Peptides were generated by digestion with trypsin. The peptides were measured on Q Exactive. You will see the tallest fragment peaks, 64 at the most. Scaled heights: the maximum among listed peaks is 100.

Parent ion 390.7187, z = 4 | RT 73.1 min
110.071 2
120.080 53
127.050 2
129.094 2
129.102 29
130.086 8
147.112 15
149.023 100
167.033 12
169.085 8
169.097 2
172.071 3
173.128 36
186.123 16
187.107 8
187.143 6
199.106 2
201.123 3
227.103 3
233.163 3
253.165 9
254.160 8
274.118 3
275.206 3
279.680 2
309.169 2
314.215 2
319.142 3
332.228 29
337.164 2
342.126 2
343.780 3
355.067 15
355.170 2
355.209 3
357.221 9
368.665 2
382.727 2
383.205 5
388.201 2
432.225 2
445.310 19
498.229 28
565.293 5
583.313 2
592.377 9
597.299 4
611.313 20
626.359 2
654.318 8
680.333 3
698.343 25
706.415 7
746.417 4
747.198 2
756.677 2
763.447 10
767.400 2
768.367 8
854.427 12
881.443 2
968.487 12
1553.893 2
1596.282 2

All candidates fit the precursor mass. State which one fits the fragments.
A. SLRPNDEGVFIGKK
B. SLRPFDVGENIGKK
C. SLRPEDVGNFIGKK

Option C. Compare the matched b and y ions: 8 for A, 6 for B and 13 for C.

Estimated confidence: 99%
Annotated peaks:
147.112 → y1
275.206 → y2
332.228 → y3
445.310 → y4
592.377 → y5
706.415 → y6
763.447 → y7
201.123 → b2
357.221 → b3
583.313 → b5
698.343 → b6
854.427 → b8
968.487 → b9
129.102 → y1-H2O
130.086 → y1-NH3
314.215 → y3-H2O
746.417 → y7-NH3
680.333 → b6-H2O
173.128 → a2
172.071 → int GN
186.123 → int GK
199.106 → int PE-CO
227.103 → int PE
254.160 → int RP
342.126 → int PED
498.229 → int RPED
120.080 → imm(F)